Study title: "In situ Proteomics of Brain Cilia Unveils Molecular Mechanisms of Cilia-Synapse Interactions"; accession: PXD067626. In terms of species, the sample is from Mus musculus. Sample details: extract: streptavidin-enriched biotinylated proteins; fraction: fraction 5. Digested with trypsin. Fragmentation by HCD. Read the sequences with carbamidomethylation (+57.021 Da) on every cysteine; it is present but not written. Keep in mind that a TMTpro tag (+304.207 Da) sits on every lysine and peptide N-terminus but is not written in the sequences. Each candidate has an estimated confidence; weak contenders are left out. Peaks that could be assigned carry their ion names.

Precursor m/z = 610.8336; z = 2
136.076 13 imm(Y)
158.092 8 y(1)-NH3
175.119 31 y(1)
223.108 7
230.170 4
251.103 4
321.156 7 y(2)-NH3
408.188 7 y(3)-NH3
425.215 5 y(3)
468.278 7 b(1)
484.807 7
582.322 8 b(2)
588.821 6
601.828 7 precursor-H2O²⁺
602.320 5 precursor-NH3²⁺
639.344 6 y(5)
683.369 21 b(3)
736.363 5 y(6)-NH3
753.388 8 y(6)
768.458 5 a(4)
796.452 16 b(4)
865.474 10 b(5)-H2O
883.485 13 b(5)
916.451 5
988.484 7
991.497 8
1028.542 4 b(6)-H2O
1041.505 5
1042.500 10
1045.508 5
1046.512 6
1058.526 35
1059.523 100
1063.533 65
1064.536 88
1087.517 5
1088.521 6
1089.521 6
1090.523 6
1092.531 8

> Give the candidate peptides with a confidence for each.
1. YNTISYR (confidence 99%)

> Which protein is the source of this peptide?
Ermin (Ermn, Q5EBJ4), residues 255 to 261.

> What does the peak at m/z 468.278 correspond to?
The ion b(1) accounts for m/z 468.278: the first residue (Y), charge 1+.

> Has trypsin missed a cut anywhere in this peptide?
Missed sites: 0.